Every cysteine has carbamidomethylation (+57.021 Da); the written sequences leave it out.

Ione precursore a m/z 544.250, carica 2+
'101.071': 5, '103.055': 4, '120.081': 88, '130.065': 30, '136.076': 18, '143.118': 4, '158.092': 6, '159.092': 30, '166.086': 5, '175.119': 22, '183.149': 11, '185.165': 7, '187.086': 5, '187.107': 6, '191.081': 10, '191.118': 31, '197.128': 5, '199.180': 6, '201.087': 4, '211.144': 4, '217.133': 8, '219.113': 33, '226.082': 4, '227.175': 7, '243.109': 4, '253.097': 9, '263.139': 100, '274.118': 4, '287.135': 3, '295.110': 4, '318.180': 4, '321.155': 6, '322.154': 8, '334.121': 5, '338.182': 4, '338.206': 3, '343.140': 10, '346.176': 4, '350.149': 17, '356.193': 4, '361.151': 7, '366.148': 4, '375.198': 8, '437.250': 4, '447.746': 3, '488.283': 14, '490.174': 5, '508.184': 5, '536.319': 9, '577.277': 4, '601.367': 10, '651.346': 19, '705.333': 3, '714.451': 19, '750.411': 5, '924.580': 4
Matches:
1. FAVSSWM[Oxidation]PF, fairly high, 95%
Elemental formula: C53H70N10O13S; Monoisotopic mass: 1086.4845 Da; Matched intensity: 50%; Bonds covered: 4 of 8; Precursor neutral mass: 1086.485 Da
Identified fragments:
120.081	imm(F)
159.092	imm(W)
166.086	y1
187.107	internal VS
191.118	a2
219.113	b2
263.139	y2
274.118	internal SW
318.180	b3
334.121	internal WM[Oxidation]
343.140	internal SSW-H2O
346.176	y3-CH4SO
361.151	internal SSW
508.184	internal SSWM[Oxidation]

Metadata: The sample material stems from Synechococcus elongatus PCC 7942 = FACHB-805. The sample: strain: PCC 7942; material: isolated thylakoid membranes; genotype: wild type; medium: BG11; treatment: growth light (40 µmol photons m-2 s-1); time: 14 days. Proteins were cut into peptides with trypsin. Tandem mass spectra were obtained on Q Exactive.